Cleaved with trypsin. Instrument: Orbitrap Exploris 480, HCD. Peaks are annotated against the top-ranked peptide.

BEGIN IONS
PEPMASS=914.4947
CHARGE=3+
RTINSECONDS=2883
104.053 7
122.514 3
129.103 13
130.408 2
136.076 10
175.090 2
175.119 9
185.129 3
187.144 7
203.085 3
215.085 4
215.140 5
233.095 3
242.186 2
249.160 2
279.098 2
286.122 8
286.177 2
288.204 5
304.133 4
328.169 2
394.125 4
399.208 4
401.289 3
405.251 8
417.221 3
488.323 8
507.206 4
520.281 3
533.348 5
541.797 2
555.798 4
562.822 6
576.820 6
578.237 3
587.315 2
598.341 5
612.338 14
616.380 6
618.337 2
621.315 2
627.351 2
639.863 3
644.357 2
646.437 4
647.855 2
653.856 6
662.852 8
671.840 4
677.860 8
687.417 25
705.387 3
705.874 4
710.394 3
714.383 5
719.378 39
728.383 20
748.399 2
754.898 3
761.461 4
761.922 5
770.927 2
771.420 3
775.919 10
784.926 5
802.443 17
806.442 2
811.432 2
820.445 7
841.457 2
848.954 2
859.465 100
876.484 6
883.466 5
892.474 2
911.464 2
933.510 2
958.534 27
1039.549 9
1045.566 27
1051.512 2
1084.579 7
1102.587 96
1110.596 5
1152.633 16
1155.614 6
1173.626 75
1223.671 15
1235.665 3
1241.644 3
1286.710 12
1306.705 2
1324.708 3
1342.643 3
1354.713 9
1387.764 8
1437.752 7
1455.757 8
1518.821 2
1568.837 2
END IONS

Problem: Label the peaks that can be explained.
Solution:
175.119  y1 +R
288.204  y2 +I
401.289  y3 +L
488.323  y4 +S
616.380  y5 +Q
687.417  y6 +A
802.443  y7 +D
859.465  y8 +G
958.534  y9 +V
1045.566  y10 +S
1102.587  y11 +G
1173.626  y12 +A
587.315  y12^2
1286.710  y13 +I
1387.764  y14 +T
242.186  b2 +KL
405.251  b3 +Y
533.348  b4 +K
646.437  b5 +I
761.461  b6 +D
876.484  b7 +D
1039.549  b8 +Y
520.281  b8^2
1152.633  b9 +I
576.820  b9^2
1223.671  b10 +A
612.338  b10^2
1354.713  b11 +M
677.860  b11^2
1455.757  b12 +T
728.383  b12^2
1568.837  b13 +I
784.926  b13^2
820.445  b14^2 +A
848.954  b15^2 +G
892.474  b16^2 +S
841.457  y8-H2O
1084.579  y11-H2O
1155.614  y12-H2O
1241.644  y23-H2O^2
1437.752  b12-H2O
719.378  b12-H2O^2
775.919  b13-H2O^2
811.432  b14-H2O^2
883.466  b16-H2O^2
175.090  internal AM-CO
185.129  internal IA
187.144  internal TI-CO
203.085  internal AM
215.085  internal MT-H2O
215.140  internal TI
233.095  internal MT
279.098  internal DY
286.122  internal AMT-H2O
286.177  internal TIA
304.133  internal AMT
394.125  internal DDY
507.206  internal IDDY
104.053  immonium M
136.076  immonium Y

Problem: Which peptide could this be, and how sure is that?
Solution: KLYKIDDYIAMTIAGSVGDAQSLIR
Match probability: 99%

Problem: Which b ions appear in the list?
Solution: b2, b3, b4, b5, b6, b7, b8, b9, b10, b11, b12, b13, b14, b15 and b16.

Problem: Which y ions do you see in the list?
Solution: y1, y2, y3, y4, y5, y6, y7, y8, y9, y10, y11, y12, y13 and y14.